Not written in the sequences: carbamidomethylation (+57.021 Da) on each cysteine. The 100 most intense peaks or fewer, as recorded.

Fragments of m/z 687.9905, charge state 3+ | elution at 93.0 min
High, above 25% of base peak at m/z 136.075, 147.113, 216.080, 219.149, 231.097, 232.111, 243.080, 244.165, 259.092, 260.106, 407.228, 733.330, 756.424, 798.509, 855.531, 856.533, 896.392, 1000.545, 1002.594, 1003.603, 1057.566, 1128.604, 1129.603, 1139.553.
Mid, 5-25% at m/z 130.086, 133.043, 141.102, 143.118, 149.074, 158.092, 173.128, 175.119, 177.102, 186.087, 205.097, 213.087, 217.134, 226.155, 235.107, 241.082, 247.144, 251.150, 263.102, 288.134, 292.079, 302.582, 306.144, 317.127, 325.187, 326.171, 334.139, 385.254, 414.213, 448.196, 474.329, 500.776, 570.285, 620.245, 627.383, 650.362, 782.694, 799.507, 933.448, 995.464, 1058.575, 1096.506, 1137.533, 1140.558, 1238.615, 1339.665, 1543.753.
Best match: VCMQGFTVGDFYHLYPK
Match confidence: very strong
Mods: only the fixed ones
Calculated mass: 2060.9488 Da
Error: +0.4 ppm
Cleavages seen: 8 of 16
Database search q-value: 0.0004
Organism: Cajanus cajan
Stretches of unproven order: V1-C2, M3-Q4, G5-F6, G9-L14
Interpreted peaks: y1-NH3 = 130.086 | immonium C(cam) = 133.043 | immonium Y = 136.075 | y1 = 147.113 | y2-H2O = 226.155 | a2 = 232.111 | y2 = 244.165 | b2 = 260.106 | int GFT-H2O = 288.134 | int GFT = 306.144 | int MQG = 317.127 | y3 = 407.228 | int YHL = 414.213 | int FYH = 448.196 | y9 2+ = 570.285 | y9 = 1139.553 | y9 isotope = 1140.558 | y10 = 1238.615 | y11 = 1339.665 | y13 = 1543.753

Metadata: Source species: Cajanus cajan. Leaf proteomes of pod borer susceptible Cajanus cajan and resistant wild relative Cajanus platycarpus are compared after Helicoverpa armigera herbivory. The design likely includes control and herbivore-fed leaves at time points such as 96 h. Experimental condition: material: leaf. Digest: trypsin. For these measurements the instrument was Q Exactive HF.